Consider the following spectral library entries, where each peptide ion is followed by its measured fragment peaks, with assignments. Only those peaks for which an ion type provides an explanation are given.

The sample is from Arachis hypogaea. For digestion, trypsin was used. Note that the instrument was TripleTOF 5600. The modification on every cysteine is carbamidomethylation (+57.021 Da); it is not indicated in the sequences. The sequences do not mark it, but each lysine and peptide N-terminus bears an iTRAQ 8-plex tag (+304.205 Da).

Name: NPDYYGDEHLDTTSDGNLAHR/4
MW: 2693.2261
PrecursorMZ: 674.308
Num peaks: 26
110.074 41 imm. H
136.077 77 imm. Y
175.119 34 y1
185.090 6 PD-CO internal
213.086 22 PD internal
249.096 8 EH-H2O internal
267.110 12 EH internal
312.181 19 y2
366.188 11 y3-NH3
383.212 24 y3
391.264 14 a1
419.255 100 b1
496.307 9 y4
610.351 8 y5
631.330 33 b3
667.357 23 y6
698.307 6 b9++
782.383 8 y7
794.411 7 b4
812.369 6 b11++
869.400 14 y16++
869.435 12 y8
1169.520 8 y11-NH3
1186.524 10 y11
1258.532 8 b8
1299.624 13 y12
Conf.: very high

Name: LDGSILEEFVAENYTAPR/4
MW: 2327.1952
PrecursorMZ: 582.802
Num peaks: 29
158.095 10 y1-NH3
175.122 36 y1
201.087 12 AE internal
231.099 17 EE-CO internal
241.081 9 EE-H2O internal
255.148 64 y2-NH3
259.093 35 EE internal
259.105 9 EF-H2O internal
272.173 31 y2
277.120 10 EF internal
305.211 13 cleaved tag
343.214 32 y3
372.174 14 LEE internal
390.301 8 a1
418.293 59 b1
444.258 82 y4
533.321 44 b2
590.335 34 b3
607.326 17 y5
659.372 43 b4-H2O
677.375 100 b4
721.354 32 y6
762.466 15 a5
772.439 17 b5-H2O
790.449 56 b5
850.399 21 y7
903.545 12 b6
904.416 11 y8-NH3
921.426 61 y8
Conf.: very high

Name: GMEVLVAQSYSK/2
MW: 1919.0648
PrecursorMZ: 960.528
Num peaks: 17
362.236 27 b1
451.310 67 y1
493.273 41 b2
538.342 37 y2
622.308 100 b3
641.366 22 y9-NH3++
701.417 47 y3
721.380 52 b4
788.453 34 y4
834.480 20 b5
916.517 42 y5
933.557 78 b6
987.550 61 y6
1004.570 78 b7
1199.708 32 y8
1298.761 22 y9
1469.762 17 b11
Conf.: very high